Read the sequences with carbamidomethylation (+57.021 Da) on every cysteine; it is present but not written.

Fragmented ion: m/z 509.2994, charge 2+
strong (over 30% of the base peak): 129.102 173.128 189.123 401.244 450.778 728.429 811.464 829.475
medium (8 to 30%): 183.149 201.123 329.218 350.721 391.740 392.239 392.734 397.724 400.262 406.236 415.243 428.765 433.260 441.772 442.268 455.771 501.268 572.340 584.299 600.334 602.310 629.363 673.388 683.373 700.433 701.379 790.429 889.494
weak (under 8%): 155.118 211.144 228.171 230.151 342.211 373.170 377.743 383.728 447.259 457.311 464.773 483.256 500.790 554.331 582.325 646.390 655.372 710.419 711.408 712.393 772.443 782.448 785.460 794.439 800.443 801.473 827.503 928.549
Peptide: KVTKDGVTVA [0.99]
Modifications: none
Calculated mass: 1016.5866 Da
Share of listed intensity explained: 39%
Bond coverage: 9 of 9
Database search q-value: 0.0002
Protein: 60 kDa heat shock protein, mitochondrial (HSPD1, P10809)
Protein positions: 72-81
Species: Homo sapiens
Observed mass: 1016.584 Da
What each peak is:
189.123 → y2 +VA
790.429 → y8
889.494 → y9 +V
228.171 → b2 +KV
329.218 → b3 +T
457.311 → b4 +K
572.340 → b5 +D
629.363 → b6 +G
728.429 → b7 +V
829.475 → b8 +T
415.243 → b8^2
928.549 → b9 +V
464.773 → b9^2
211.144 → b2-NH3
554.331 → b5-H2O
710.419 → b7-H2O
711.408 → b7-NH3
811.464 → b8-H2O
406.236 → b8-H2O^2
455.771 → b9-H2O^2
700.433 → a7
500.790 → prec-NH3^2
373.170 → int. DGVT

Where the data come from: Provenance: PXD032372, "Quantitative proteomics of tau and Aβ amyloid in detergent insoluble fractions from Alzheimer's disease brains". The biological material was derived from Homo sapiens. Conditions of this sample: material: frontal cortex; clinical group: Alzheimer's disease. Protein digestion was performed with Lys-N. The instrument in this experiment was Orbitrap Eclipse; ions were fragmented by HCD.